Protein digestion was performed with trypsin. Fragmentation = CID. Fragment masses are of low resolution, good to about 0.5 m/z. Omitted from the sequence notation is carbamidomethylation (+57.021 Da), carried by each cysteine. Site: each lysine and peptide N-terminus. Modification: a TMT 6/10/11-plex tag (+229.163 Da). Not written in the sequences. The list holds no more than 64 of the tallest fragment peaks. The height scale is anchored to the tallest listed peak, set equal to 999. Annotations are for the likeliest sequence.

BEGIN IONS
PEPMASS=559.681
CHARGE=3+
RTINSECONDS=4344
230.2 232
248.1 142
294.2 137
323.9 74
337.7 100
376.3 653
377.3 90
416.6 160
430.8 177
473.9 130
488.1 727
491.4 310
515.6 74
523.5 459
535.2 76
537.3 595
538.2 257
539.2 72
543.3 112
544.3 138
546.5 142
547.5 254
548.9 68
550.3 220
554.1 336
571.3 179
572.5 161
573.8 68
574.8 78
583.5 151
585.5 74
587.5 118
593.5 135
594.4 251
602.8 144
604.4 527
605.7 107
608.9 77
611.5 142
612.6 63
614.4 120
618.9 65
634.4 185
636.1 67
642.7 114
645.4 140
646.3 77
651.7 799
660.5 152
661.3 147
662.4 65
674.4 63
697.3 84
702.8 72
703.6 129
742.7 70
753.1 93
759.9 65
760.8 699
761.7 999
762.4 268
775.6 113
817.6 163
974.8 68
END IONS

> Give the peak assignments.
294.2 -> b1^2 | 376.3 -> y1 | 377.3 -> y1+i | 430.8 -> b3^2 | 488.1 -> b4^2 | 491.4 -> y2 | 537.3 -> b5^2 | 554.1 -> precursor-H2O^3 | 587.5 -> b1 | 594.4 -> b6^2 | 604.4 -> y3 | 642.7 -> b7-H2O^2 | 651.7 -> b7^2 | 674.4 -> b2 | 703.6 -> y4 | 817.6 -> y5 | 974.8 -> b4

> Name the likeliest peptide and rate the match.
KSWNVIDK, probability 99%